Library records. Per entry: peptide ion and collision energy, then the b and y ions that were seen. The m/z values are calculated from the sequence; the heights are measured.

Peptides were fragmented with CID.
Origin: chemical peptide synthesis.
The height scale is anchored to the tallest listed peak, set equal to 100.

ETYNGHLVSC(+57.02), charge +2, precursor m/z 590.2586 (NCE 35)
266.081(100) "y(2)"
914.437(65) "b(8)"
179.048(16) "y(1)"
1001.469(15) "b(9)"
475.213(11) "y(8)(2+)"
672.313(10) "y(6)"
231.098(5) "b(2)"
508.204(4) "b(4)"
949.420(4) "y(8)"
786.356(3) "y(7)"
308.150(2) "y(5)(2+)"
702.284(2) "b(6)"
615.292(2) "y(5)"
815.368(1) "b(7)"

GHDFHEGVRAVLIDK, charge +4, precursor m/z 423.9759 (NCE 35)
461.930(100) "y(12)(3+)"
516.264(80) "b(14)(3+)"
500.272(70) "y(13)(3+)"
550.327(64) "y(10)(2+)"
659.836(51) "b(12)(2+)"
485.806(26) "y(9)(2+)"
297.625(24) "b(5)(2+)"
603.294(22) "b(11)(2+)"
310.115(21) "b(3)"
412.907(19) "y(11)(3+)"
440.191(17) "b(8)(2+)"
440.227(17) "b(12)(3+)"
195.088(15) "b(2)"
362.146(12) "b(6)(2+)"
402.532(11) "b(11)(3+)"
147.113(10) "y(1)"
716.378(10) "b(13)(2+)"
594.242(7) "b(5)"
545.958(6) "y(14)(3+)"
488.308(6) "y(4)"
262.140(5) "y(2)"
457.183(5) "b(4)"
457.295(5) "y(8)(2+)"
477.921(4) "b(13)(3+)"
618.857(4) "y(11)(2+)"
375.224(4) "y(3)"
553.760(4) "b(10)(2+)"
229.095(3) "b(4)(2+)"
390.657(2) "b(7)(2+)"
345.830(2) "b(9)(3+)"
369.509(2) "b(10)(3+)"
518.241(2) "b(9)(2+)"
587.376(2) "y(5)"
407.761(2) "y(7)(2+)"
658.413(1) "y(6)"
367.221(1) "y(10)(3+)"
692.391(1) "y(12)(2+)"
723.284(1) "b(6)"
293.796(1) "b(8)(3+)"
294.192(1) "y(5)(2+)"
879.374(1) "b(8)"
324.206(1) "y(9)(3+)"
305.199(1) "y(8)(3+)"
188.116(1) "y(3)(2+)"
329.710(1) "y(6)(2+)"
970.604(1) "y(9)"
1205.581(1) "b(11)"
780.306(1) "b(7)"
814.515(1) "y(7)"
272.176(1) "y(7)(3+)"
1099.647(1) "y(10)"
913.583(1) "y(8)"
1035.475(1) "b(9)"

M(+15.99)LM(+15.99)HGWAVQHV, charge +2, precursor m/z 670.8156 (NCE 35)
553.309(100) "y(5)"
612.276(90) "b(10)(2+)"
1086.486(89) "b(9)"
958.427(50) "b(8)"
255.145(34) "y(2)"
796.410(31) "y(7)"
482.272(27) "y(4)"
933.469(23) "y(8)"
859.359(21) "b(7)"
788.322(17) "b(6)"
545.221(14) "b(4)"
540.756(14) "y(9)(2+)"
370.198(13) "y(6)(2+)"
383.204(13) "y(3)"
597.298(9) "y(10)(2+)"
408.162(8) "b(3)"
467.238(7) "y(8)(2+)"
739.389(7) "y(6)"
543.747(6) "b(9)(2+)"
1080.504(6) "y(9)"
602.242(6) "b(5)"
479.717(5) "b(8)(2+)"
261.127(4) "b(2)"
430.183(2) "b(7)(2+)"
394.665(1) "b(6)(2+)"
1223.545(1) "b(10)"
277.158(1) "y(5)(2+)"
1193.588(1) "y(10)"

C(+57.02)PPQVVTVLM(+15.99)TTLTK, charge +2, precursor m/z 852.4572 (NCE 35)
723.915(100) "y(13)(2+)"
1023.575(63) "y(9)"
823.459(53) "y(7)"
1122.644(48) "y(10)"
772.442(32) "y(14)(2+)"
681.339(28) "b(6)"
1446.824(25) "y(13)"
710.375(19) "y(6)"
582.270(19) "b(5)"
1221.712(15) "y(11)"
922.528(14) "y(8)"
881.455(10) "b(8)"
483.202(9) "b(4)"
355.143(9) "b(3)"
994.539(9) "b(9)"
563.340(9) "y(5)"
782.387(7) "b(7)"
675.389(7) "y(12)(2+)"
1141.574(7) "b(10)"
611.360(7) "y(11)(2+)"
361.245(5) "y(3)"
1456.754(4) "b(13)"
462.292(4) "y(4)"
1557.802(4) "b(14)"
561.826(4) "y(10)(2+)"
1242.622(2) "b(11)"
1343.670(2) "b(12)"
1349.771(2) "y(12)"
258.091(2) "b(2)"
512.291(2) "y(9)(2+)"
248.160(1) "y(2)"
412.233(1) "y(7)(2+)"
1543.876(1) "y(14)"

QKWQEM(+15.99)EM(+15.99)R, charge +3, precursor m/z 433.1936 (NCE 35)
451.197(100) "y(3)"
521.210(86) "y(7)(2+)"
598.232(64) "y(4)"
322.154(56) "y(2)"
364.141(49) "y(5)(2+)"
299.620(45) "y(4)(2+)"
585.258(29) "y(8)(2+)"
488.713(20) "b(7)(2+)"
727.275(17) "y(5)"
424.192(14) "b(6)(2+)"
350.674(13) "b(5)(2+)"
175.119(13) "y(1)"
222.124(7) "b(3)(2+)"
443.240(6) "b(3)"
571.299(6) "b(4)"
129.084(4) "b(2)(2+)"
700.341(4) "b(5)"
226.102(4) "y(3)(2+)"
286.153(4) "b(4)(2+)"
562.231(3) "b(8)(2+)"
257.161(2) "b(2)"
855.333(1) "y(6)"
161.581(1) "y(2)(2+)"
847.377(1) "b(6)"
976.419(1) "b(7)"
1041.413(1) "y(7)"

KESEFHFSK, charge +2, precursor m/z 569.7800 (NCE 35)
1010.458(100) "y(8)"
881.415(88) "y(7)"
992.447(45) "b(8)"
905.415(42) "b(7)"
758.347(37) "b(6)"
505.733(30) "y(8)(2+)"
496.727(28) "b(8)(2+)"
381.213(27) "y(3)"
665.341(25) "y(5)"
518.272(19) "y(4)"
234.145(17) "y(2)"
474.219(10) "b(4)"
794.383(10) "y(6)"
453.211(9) "b(7)(2+)"
621.288(8) "b(5)"
258.145(7) "b(2)"
379.677(5) "b(6)(2+)"
441.211(3) "y(7)(2+)"
345.177(2) "b(3)"
311.148(1) "b(5)(2+)"
333.174(1) "y(5)(2+)"

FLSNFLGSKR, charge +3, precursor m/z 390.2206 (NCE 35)
454.751(100) "y(8)(2+)"
511.293(19) "y(9)(2+)"
261.160(18) "b(2)"
447.267(3) "y(4)"
411.235(3) "y(7)(2+)"
354.214(1) "y(6)(2+)"
462.235(1) "b(4)"
609.303(1) "b(5)"
560.352(1) "y(5)"
348.192(1) "b(3)"
224.137(1) "y(4)(2+)"
280.679(1) "y(5)(2+)"
175.119(1) "y(1)"
303.214(1) "y(2)"
707.420(1) "y(6)"
497.771(1) "b(9)(2+)"
722.387(1) "b(6)"
195.627(1) "y(3)(2+)"
908.495(1) "y(8)"
866.441(1) "b(8)"
152.111(1) "y(2)(2+)"
821.463(1) "y(7)"

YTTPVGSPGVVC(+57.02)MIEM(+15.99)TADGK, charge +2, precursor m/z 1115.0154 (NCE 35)
932.436(100) "y(18)(2+)"
1523.690(51) "y(14)"
982.960(30) "y(19)(2+)"
1171.479(17) "y(10)"
1270.548(15) "y(11)"
1667.744(15) "y(16)"
767.324(11) "y(7)"
1610.722(7) "y(15)"
834.375(6) "y(16)(2+)"
706.341(6) "b(7)"
1058.552(6) "b(11)"
959.483(5) "b(10)"
1426.637(5) "y(13)"
1462.707(4) "b(14)"
1369.616(4) "y(12)"
762.349(3) "y(14)(2+)"
1033.484(3) "y(20)(2+)"
491.246(3) "y(5)"
1738.785(3) "b(16)"
1863.865(3) "y(18)"
638.281(3) "y(6)"
1011.449(3) "y(9)"
805.865(3) "y(15)(2+)"
860.415(2) "b(9)"
880.408(2) "y(8)"
562.287(2) "b(5)"
1218.582(2) "b(12)"
1349.623(2) "b(13)"
1591.750(2) "b(15)"
390.198(1) "y(4)"
1766.812(1) "y(17)"
1839.833(1) "b(17)"
619.309(1) "b(6)"
586.243(1) "y(10)(2+)"
1964.913(1) "y(19)"
1910.870(1) "b(18)"

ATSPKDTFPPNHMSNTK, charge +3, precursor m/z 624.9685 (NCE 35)
513.245(100) "y(9)(2+)"
848.415(50) "b(8)"
928.431(28) "y(8)"
807.391(26) "y(14)(2+)"
580.276(25) "y(5)"
850.907(21) "y(15)(2+)"
863.896(16) "b(16)(2+)"
600.299(14) "b(6)"
831.378(13) "y(7)"
449.235(10) "y(4)"
637.303(10) "y(11)(2+)"
1025.483(10) "y(9)"
647.315(9) "b(12)(2+)"
717.335(9) "y(6)"
813.372(9) "b(15)(2+)"
701.346(8) "b(7)"
473.237(7) "b(9)(2+)"
359.171(7) "y(6)(2+)"
756.351(6) "b(14)(2+)"
712.835(5) "b(13)(2+)"
694.817(5) "y(12)(2+)"
485.272(4) "b(5)"
758.864(4) "y(13)(2+)"
416.193(3) "y(7)(2+)"
351.177(3) "b(7)(2+)"
260.124(3) "b(3)"
424.711(3) "b(8)(2+)"
248.160(3) "y(2)"
362.203(2) "y(3)"
243.140(2) "b(5)(2+)"
1156.563(2) "b(11)"
901.431(1) "y(16)(2+)"
1042.520(1) "b(10)"
945.468(1) "b(9)"
357.177(1) "b(4)"
225.121(1) "y(4)(2+)"
1273.599(1) "y(11)"
1172.552(1) "y(10)"

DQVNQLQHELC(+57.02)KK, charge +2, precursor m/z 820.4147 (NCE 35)
762.901(100) "y(12)(2+)"
698.347(31) "b(6)"
698.872(31) "y(11)(2+)"
747.362(27) "b(12)(2+)"
649.338(23) "y(10)(2+)"
1205.591(21) "b(10)"
1055.567(17) "y(8)"
1365.622(16) "b(11)"
1092.507(13) "b(9)"
942.483(13) "y(7)"
1297.668(12) "y(10)"
548.323(11) "y(4)"
677.365(11) "y(5)"
592.316(10) "y(9)(2+)"
1493.717(9) "b(12)"
435.238(8) "y(3)"
963.464(8) "b(8)"
585.263(7) "b(5)"
343.161(6) "b(3)"
683.314(6) "b(11)(2+)"
1183.625(6) "y(9)"
603.299(5) "b(10)(2+)"
814.424(5) "y(6)"
275.208(4) "y(2)"
244.093(3) "b(2)"
1396.737(3) "y(11)"
482.236(2) "b(8)(2+)"
457.204(2) "b(4)"
528.287(2) "y(8)(2+)"
826.405(1) "b(7)"